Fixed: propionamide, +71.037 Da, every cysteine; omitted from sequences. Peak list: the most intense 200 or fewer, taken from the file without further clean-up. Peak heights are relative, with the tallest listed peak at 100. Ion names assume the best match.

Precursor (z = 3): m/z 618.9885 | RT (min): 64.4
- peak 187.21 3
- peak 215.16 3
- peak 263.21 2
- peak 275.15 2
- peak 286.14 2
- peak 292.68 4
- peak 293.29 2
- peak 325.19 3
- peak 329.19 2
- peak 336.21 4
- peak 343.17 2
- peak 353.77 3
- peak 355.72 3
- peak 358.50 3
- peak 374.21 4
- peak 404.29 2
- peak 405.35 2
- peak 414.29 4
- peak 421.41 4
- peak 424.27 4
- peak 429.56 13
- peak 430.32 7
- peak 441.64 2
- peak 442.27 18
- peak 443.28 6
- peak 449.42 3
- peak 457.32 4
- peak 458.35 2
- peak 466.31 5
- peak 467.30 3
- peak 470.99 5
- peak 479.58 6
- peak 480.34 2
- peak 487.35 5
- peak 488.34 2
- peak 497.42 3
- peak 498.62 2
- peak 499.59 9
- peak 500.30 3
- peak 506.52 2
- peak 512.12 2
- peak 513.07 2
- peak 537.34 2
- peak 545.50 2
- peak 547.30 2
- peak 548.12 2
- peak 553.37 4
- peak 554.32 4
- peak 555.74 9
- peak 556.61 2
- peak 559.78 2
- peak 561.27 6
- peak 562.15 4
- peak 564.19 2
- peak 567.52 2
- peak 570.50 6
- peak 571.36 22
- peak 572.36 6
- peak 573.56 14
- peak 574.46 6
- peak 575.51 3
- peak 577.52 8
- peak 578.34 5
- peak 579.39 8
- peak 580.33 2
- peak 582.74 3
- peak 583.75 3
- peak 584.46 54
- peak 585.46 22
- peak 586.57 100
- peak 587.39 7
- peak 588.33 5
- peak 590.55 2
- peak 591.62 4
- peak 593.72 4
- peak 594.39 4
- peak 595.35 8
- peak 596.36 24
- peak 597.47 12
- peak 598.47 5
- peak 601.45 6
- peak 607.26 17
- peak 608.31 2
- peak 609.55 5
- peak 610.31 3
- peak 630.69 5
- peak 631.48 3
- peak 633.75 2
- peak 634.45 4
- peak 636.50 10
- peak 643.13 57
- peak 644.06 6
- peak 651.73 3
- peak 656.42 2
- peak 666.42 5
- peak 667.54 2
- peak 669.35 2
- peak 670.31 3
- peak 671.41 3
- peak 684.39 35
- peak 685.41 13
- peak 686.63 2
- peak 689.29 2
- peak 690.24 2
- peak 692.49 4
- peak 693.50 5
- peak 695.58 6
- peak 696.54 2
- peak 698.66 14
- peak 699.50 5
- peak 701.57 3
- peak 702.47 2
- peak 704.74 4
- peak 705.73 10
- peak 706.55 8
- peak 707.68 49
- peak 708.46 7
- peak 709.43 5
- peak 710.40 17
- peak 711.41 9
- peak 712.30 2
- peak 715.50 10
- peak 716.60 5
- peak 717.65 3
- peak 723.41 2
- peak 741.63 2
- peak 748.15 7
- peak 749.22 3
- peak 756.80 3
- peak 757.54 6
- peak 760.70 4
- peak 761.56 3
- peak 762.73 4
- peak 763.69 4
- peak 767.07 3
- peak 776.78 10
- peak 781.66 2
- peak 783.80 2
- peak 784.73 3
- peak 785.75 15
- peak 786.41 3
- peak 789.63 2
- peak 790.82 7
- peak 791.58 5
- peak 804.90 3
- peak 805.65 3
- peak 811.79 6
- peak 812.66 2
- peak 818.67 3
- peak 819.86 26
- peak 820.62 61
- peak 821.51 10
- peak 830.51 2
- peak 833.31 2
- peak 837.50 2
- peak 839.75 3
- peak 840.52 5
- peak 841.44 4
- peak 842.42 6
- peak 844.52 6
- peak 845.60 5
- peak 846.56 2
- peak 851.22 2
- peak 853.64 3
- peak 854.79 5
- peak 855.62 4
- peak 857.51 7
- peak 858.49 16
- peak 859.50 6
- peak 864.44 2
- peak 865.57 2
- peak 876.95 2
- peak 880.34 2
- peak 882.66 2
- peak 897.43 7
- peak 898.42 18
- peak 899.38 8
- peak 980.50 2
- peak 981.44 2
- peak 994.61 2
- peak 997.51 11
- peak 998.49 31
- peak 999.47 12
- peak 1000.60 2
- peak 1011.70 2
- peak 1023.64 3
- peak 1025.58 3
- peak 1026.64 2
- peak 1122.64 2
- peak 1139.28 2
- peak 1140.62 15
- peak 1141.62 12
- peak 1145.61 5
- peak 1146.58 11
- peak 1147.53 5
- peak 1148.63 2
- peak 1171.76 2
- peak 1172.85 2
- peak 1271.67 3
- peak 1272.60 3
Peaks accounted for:
343.17  b(4)
374.21  y(3)
442.27  b(5)
443.28  b(5)+i
571.36  b(6)
572.36  b(6)+i
584.46  y(5)
585.46  y(5)+i
586.57  y(10)^2
636.50  b(12)^2
643.13  y(11)^2
684.39  b(7)
685.41  b(7)+i
698.66  y(12)-18^2
707.68  y(12)^2
715.50  y(6)
716.60  y(6)+i
785.75  y(14)^2
844.52  y(7)
1140.62  b(11)
1141.62  b(11)+i
1171.76  y(10)
1172.85  y(10)+i
1271.67  b(12)
1272.60  b(12)+i
Best match: GDLGVEIPTEEMPIVQK
ID confidence: 99%
PTMs: none; Precursor error: -0.4 ppm; Intensity explained: 36%; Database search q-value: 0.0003; Source protein: Pyruvate kinase (pyk, Q180P2); Residues the ladder does not order: G1-L3, P8-E10, P13-I14, V15-K17

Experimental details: Sample species: Clostridioides difficile 630. Protease: trypsin. Tandem mass spectra were obtained on LTQ Orbitrap Velos by means of CID fragmentation. Fragment m/z values are accurate only to about 0.5.